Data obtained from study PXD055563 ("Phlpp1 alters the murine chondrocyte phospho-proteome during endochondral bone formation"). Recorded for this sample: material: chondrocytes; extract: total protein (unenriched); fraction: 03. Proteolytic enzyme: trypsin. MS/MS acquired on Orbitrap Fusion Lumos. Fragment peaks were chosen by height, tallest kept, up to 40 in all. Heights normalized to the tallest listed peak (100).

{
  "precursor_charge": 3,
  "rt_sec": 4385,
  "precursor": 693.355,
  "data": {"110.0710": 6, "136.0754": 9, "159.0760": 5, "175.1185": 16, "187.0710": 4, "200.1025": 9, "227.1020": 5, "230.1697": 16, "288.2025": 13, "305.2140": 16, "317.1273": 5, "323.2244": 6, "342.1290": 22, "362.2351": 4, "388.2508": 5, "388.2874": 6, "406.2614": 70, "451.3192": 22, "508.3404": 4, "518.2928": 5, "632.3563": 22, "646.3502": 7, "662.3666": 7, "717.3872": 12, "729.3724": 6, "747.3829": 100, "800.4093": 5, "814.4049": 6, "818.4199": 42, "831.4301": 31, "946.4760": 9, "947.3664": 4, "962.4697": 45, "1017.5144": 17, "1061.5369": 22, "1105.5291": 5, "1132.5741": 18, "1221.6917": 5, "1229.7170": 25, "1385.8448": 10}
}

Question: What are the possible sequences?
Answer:
1. (+304.21)-TPEDAQAVMNAQTEIR (prob. 0.99)

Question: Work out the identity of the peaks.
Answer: y1 (175.12); y2 (288.20); y4 (518.29); y5 (646.35); y6 (717.39); y7 (831.43); y8 (962.47); y9 (1061.54); y10 (1132.57); b1 (406.26); b3 (632.36); b4 (747.38); b5 (818.42); b6 (946.48); b7 (1017.51); y7-17 (814.40); b4-18 (729.37); b5-18 (800.41); internal DA-28 (159.08); internal DA (187.07); internal AQ (200.10); internal PE (227.10); internal MNA (317.13); internal PED (342.13); whole tag (305.21)

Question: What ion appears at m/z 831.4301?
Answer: The signal at m/z 831.4301 is annotated y7: the last 7 residues (NAQTEIR), charge 1+.

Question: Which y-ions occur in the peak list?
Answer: y1, y2, y4, y5, y6, y7, y8, y9 and y10.

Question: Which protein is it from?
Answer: La-related protein 7 (Larp7, Q05CL8), residues 487 to 502.

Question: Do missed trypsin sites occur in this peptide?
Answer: No missed sites.